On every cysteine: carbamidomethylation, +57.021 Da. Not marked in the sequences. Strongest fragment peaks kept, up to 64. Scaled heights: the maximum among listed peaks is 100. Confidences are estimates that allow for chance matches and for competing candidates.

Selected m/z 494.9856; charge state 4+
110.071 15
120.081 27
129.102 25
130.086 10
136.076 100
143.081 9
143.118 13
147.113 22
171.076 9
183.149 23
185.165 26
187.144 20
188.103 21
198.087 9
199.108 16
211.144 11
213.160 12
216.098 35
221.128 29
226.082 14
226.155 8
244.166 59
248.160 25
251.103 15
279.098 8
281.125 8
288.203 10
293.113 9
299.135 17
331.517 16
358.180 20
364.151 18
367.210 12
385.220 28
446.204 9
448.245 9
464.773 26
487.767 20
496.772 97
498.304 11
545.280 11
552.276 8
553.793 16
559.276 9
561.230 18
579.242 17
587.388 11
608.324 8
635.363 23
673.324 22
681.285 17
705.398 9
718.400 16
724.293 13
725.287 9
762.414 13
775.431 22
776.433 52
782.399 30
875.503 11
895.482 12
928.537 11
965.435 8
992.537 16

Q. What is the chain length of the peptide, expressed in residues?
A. 16 residues long.

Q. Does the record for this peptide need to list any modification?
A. Yes. Modification list: oxidation on M11.

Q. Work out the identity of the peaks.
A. y1+ +K 147.113; y2+ +T 248.160; y3+ +H 385.220; y4+ +I 498.304; y5+ +H 635.363; y6+ +M(ox) 782.399; y7+ +L 895.482; y7++ 448.245; y8+ +P 992.537; y8++ 496.772; y8+++ 331.517; y9++ +N 553.793; b2+ +NT 216.098; b5+ +TFD 579.242; y1-H2O+ 129.102; y1-NH3+ 130.086; y3-H2O+ 367.210; y6-CH4SO+ 718.400; y8-CH4SO+ 928.537; y8-CH4SO++ 464.773; y8-H2O++ 487.767; y9-NH3++ 545.280; b2-H2O+ 198.087; b3-H2O+ 299.135; b4-H2O+ 446.204; b5-H2O+ 561.230; b6-H2O+ 724.293; a2+ 188.103; int PL-CO 183.149; int PL 211.144; int DY-CO 251.103; int DY 279.098; int YE 293.113; int PLM(ox) 358.180; int TFD 364.151; int PLM(ox)HI 608.324; H immonium 110.071; F immonium 120.081; Y immonium 136.076; b6-H2O+ isotope 725.287

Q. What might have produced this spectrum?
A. NTTFDYENPLM(ox)HIHTK
Reliability: 99%
Other candidates: nothing close